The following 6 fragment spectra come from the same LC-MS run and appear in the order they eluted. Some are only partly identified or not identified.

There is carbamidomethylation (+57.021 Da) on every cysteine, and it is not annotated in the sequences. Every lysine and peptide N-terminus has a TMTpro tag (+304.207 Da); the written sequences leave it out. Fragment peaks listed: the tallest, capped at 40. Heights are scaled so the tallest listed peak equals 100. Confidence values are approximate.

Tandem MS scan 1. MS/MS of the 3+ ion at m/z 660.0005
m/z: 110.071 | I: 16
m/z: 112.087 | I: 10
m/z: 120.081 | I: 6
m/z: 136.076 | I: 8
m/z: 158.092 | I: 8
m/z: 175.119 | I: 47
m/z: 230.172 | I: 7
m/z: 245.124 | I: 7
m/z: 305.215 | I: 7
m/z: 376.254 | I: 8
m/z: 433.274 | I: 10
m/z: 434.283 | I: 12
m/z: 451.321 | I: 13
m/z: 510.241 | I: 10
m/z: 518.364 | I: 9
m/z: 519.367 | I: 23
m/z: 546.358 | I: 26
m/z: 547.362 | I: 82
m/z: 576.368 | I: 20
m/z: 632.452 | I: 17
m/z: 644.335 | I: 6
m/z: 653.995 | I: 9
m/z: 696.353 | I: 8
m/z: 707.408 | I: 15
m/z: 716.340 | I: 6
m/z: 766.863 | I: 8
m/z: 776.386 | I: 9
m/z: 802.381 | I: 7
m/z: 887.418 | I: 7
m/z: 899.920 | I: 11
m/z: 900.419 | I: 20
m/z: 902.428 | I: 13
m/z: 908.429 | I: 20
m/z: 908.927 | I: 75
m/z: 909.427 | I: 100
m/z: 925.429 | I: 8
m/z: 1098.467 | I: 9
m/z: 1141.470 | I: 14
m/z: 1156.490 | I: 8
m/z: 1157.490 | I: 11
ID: SLAMLGSSEDNTALSR and a sodium ion in place of a proton (+21.982 Da), position not fixed by the fragments
Confidence in the match: 0.40
Measured neutral mass: 1976.980 Da
Annotation:
  175.119 y1 +R
  776.386 y7
  576.368 b3 +SLA
  707.408 b4 +M
  158.092 y1-NH3
  245.124 y2-NH3
  644.335 y6-NH3
  1141.470 y11-NH3
  653.995 p-H2O+++
  112.087 imm. R-NH3
  305.215 cleaved tag

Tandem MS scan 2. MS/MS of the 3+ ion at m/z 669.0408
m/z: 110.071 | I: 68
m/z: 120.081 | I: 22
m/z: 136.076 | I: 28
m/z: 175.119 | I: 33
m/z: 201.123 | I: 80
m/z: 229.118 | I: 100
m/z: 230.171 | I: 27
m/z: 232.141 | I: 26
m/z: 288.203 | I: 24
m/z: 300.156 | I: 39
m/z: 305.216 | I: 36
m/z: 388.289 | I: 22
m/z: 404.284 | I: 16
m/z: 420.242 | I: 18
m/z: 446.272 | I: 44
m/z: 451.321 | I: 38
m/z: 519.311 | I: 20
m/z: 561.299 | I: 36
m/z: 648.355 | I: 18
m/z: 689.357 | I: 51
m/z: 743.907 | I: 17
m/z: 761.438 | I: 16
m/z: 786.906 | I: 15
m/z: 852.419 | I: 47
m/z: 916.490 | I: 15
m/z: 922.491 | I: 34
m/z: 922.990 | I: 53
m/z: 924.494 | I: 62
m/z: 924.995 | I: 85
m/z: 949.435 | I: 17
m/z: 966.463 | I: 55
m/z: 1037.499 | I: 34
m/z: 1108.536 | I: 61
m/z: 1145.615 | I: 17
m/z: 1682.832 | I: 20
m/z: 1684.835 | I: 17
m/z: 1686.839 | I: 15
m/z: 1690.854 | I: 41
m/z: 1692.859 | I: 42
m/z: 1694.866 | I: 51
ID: VDEIVVLSGDNSK, carrying a sodium ion in place of a proton (+21.982 Da) at an undetermined site
Confidence in the match: 0.40
Measured neutral mass: 2004.101 Da
Annotation:
  451.321 y1 +K
  1145.615 y8
  743.907 y11++ +EIV
  404.284 b1 +V
  519.311 b2 +D
  648.355 b3 +E
  761.438 b4 +I
  305.216 cleaved tag

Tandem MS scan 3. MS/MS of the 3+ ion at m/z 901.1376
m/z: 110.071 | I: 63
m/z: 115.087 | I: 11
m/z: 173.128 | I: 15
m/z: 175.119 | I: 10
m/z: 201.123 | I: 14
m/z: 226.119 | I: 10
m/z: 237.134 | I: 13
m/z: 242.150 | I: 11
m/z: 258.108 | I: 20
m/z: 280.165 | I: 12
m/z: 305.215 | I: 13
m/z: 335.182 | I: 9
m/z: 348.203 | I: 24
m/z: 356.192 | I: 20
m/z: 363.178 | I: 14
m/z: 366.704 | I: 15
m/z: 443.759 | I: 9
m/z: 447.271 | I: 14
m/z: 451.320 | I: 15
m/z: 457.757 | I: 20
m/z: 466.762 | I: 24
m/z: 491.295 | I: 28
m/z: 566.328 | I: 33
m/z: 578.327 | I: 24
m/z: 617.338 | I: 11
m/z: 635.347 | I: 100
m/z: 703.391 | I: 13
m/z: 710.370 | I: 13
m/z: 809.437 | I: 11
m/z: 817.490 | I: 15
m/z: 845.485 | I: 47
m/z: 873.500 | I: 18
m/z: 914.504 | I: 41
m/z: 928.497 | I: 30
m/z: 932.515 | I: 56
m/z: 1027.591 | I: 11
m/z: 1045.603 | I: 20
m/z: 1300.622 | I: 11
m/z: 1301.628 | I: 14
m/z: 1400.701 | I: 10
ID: WSGPLSLQEVDEQPQHPLHVT
Confidence in the match: 0.99
Modified residues: only the fixed ones
Explained intensity: 79%
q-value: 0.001
Measured neutral mass: 2700.391 Da
Cleavage: one end was not made by the enzyme
Annotation:
  356.192 y3 +HVT
  566.328 y5 +PL
  703.391 y6 +H
  928.497 y8 +PQ
  1300.622 y11 +DEQ
  491.295 b1 +W
  578.327 b2 +S
  635.347 b3 +G
  845.485 b5 +PL
  932.515 b6 +S
  1045.603 b7 +L
  201.123 y2-H2O
  617.338 b3-H2O
  914.504 b6-H2O
  1027.591 b7-H2O
  817.490 a5
  226.119 int QP
  237.134 int HV
  242.150 int LQ
  258.108 int QE
  348.203 int HPL
  363.178 int PQH
  447.271 int PLHV
  710.370 int PQHPLH
  110.071 imm. H
  305.215 cleaved tag
  1301.628 y11 isotope

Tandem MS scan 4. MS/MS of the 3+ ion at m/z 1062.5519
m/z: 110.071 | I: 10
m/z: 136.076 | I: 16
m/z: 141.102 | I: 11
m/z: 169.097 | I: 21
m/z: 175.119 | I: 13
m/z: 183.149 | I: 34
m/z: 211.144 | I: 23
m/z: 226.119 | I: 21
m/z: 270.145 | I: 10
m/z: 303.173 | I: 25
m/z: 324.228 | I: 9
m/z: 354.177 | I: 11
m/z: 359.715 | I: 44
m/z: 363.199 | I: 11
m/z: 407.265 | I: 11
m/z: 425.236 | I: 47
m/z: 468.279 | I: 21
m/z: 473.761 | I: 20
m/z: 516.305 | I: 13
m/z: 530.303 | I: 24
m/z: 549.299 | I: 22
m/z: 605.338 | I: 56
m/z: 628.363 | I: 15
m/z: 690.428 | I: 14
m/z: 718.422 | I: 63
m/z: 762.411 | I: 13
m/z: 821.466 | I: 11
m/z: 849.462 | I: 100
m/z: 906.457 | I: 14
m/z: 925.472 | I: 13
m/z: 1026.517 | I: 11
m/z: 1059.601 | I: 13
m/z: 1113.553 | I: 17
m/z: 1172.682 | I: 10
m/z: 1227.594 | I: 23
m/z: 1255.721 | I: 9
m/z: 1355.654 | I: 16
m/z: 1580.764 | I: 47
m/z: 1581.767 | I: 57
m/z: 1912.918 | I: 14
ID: YHLMPIITPAYPQQNSTYNVSVSTR via the M+1 peak
Confidence in the match: 0.80
Other possibilities: YHLMPIITPAYPQ[Deamidated]QNSTYNVSVSTR (0.20)
A deamidated peptide is hard to tell from a heavier isotope of the unmodified one.
Measured neutral mass: 3184.634 Da (M+1 peak)
Annotation (best match):
  175.119 y1 +R
  363.199 y3 +ST
  549.299 y5 +SV
  762.411 y7 +NV
  925.472 y8 +Y
  1026.517 y9 +T
  1113.553 y10 +S
  1227.594 y11 +N
  1355.654 y12 +Q
  1580.764 y14 +PQ
  906.457 y24+++
  468.279 b1 +Y
  605.338 b2 +H
  303.173 b2++
  718.422 b3 +L
  359.715 b3++
  849.462 b4 +M
  425.236 b4++
  473.761 b5++ +P
  1059.601 b6 +I
  530.303 b6++
  1172.682 b7 +I
  1255.721 b8-H2O
  628.363 b8-H2O++
  690.428 a3
  821.466 a4
  141.102 int PA-CO
  169.097 int PA
  183.149 int PI-CO
  211.144 int PI
  226.119 int PQ
  270.145 int TPA
  324.228 int PII
  354.177 int PQQ
  110.071 imm. H
  136.076 imm. Y
  1581.767 y14 isotope

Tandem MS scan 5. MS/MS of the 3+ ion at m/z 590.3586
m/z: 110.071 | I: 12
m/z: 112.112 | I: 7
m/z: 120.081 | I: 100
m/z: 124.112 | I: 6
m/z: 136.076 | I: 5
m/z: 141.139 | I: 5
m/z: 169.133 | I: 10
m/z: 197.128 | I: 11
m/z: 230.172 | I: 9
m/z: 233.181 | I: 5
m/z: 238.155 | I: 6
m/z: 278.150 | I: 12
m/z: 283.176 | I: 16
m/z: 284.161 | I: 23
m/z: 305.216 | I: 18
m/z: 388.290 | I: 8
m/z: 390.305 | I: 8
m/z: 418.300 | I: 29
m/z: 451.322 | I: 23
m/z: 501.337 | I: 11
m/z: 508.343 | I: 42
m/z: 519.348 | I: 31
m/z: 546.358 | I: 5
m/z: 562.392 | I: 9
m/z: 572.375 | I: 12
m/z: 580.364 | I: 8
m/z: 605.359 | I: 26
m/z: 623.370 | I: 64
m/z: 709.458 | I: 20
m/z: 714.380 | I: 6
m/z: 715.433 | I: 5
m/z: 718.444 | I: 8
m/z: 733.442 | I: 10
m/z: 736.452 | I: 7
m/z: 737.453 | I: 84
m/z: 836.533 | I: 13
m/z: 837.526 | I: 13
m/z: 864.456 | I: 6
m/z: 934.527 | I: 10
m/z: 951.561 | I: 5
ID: LTAFVNTLN[Ammonia-loss]GK
Confidence in the match: 0.40
Measured neutral mass: 1768.054 Da
Annotation:
  451.322 y1 +K
  508.343 y2 +G
  605.359 y3 +N[Ammonia-loss]
  718.444 y4 +L
  418.300 b1 +L
  519.348 b2 +T
  737.453 b4 +AF
  501.337 b2-H2O
  572.375 b3-H2O
  390.305 a1
  562.392 a3
  709.458 a4
  120.081 imm. F
  305.216 cleaved tag

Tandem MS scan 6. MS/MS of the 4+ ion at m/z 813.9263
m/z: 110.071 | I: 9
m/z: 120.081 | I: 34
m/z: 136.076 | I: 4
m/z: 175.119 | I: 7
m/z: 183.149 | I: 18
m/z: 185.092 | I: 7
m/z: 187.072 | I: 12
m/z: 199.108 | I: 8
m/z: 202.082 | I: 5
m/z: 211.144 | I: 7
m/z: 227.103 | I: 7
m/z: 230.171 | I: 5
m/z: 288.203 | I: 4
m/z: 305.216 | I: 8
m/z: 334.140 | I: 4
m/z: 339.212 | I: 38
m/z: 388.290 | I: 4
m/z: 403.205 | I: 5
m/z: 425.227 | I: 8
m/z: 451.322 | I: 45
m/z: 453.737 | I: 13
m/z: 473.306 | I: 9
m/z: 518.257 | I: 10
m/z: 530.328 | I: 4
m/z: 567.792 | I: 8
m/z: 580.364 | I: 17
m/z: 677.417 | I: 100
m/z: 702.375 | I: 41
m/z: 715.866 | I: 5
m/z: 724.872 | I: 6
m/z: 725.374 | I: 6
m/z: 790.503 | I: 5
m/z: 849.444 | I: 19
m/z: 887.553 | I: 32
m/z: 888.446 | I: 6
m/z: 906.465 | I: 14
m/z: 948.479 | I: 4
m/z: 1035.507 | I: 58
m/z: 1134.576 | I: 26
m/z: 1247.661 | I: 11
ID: PAGGDFGEVLNSAANASATTTEPLPEK
Confidence in the match: 0.99
Modified residues: only the fixed ones
Explained intensity: 82%
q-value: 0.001
Measured neutral mass: 3251.676 Da
Annotation:
  451.322 y1 +K
  580.364 y2 +E
  677.417 y3 +P
  339.212 y3++
  790.503 y4 +L
  887.553 y5 +P
  473.306 b2 +PA
  530.328 b3 +G
  702.375 b5 +GD
  849.444 b6 +F
  906.465 b7 +G
  1035.507 b8 +E
  1134.576 b9 +V
  1247.661 b10 +L
  183.149 int PL-CO
  187.072 int GE
  199.108 int EP-CO
  202.082 int NS
  211.144 int PL
  227.103 int EP
  334.140 int FGE
  120.081 imm. F
  305.216 cleaved tag

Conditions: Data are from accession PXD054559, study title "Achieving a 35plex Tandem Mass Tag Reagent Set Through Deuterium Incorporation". Sample organism: Homo sapiens. Conditions of this sample: material: cells. The proteins underwent trypsin digestion. These are HCD spectra.